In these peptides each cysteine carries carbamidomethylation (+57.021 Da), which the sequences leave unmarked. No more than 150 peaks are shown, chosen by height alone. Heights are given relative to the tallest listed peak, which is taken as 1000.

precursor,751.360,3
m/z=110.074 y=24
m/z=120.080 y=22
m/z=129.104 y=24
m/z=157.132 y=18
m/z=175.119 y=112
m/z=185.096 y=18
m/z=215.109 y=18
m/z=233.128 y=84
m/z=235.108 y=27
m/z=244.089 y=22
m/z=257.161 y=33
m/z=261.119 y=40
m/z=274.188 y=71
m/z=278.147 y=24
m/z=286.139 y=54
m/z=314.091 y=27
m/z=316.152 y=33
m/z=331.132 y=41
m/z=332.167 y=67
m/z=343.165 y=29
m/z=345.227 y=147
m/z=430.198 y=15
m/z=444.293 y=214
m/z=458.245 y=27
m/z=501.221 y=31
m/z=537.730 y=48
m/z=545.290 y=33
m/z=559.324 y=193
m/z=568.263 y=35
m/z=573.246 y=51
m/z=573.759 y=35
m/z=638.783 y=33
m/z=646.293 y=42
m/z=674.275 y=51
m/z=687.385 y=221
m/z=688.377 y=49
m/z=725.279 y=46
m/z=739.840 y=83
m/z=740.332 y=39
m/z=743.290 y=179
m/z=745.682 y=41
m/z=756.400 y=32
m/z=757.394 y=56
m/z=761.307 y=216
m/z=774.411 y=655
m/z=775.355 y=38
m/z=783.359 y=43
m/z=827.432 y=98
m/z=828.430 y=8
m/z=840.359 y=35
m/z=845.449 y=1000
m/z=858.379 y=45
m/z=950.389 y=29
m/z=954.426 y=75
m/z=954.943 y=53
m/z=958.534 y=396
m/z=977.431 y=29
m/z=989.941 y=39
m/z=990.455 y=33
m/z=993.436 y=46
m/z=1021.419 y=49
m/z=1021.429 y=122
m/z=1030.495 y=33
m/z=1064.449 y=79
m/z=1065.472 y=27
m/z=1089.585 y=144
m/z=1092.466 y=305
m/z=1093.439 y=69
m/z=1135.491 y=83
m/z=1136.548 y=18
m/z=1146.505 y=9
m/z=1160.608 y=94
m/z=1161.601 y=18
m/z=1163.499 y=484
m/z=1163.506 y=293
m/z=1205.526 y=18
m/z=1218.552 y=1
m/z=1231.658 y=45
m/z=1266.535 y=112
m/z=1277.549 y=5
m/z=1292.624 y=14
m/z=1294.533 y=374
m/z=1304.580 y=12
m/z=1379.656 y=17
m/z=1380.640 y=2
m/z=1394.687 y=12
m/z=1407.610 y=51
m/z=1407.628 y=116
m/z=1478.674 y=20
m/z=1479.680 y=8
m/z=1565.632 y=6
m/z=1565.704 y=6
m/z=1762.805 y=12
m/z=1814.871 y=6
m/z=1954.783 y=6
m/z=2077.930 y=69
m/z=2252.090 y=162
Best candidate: ADRDESSPYAAMLASQDVAVR
Posterior probability: 99%
Modifications: none | Elemental formula: C93H150N28O35S | Bond coverage: 15 of 20 | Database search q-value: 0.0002 | Measured neutral mass: 2251.058 Da | Stretches of unproven order: A1-S6
Assignments: 175.12 y1, 235.11 internal YA, 257.16 y2-NH3, 274.19 y2, 286.14 internal DVA, 345.23 y3, 444.29 y4, 537.73 b10-H2O++, 545.29 y10++, 559.32 y5, 573.25 b11-H2O++, 674.28 b6, 687.39 y6, 739.84 b14++, 743.29 b7-H2O, 745.68 precursor-NH3+++, 756.40 y7-H2O, 757.39 y7-NH3, 761.31 b7, 774.41 y7, 783.36 b15++, 827.43 y8-H2O, 828.43 y8-H2O M+1, 840.36 b8-H2O, 845.45 y8, 954.43 b18++, 958.53 y9, 989.94 b19++, 993.44 a9, 1021.42 b9, 1030.50 b20-H2O++, 1089.59 y10, 1092.47 b10, 1160.61 y11, 1163.50 b11, 1231.66 y12, 1294.53 b12, 1394.69 y13, 1407.63 b13, 1478.67 b14, 1479.68 b14 M+1, 1565.70 b15, 2077.93 b20

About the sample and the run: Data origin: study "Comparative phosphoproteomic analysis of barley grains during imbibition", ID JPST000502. Recorded for this sample: organism: Hordeum vulgare; strain: Golden Promise; material: embryo; extract: phosphopeptide enrichment (HAMMOC, titania). Enzyme: trypsin. The mass spectrometer was TripleTOF 5600.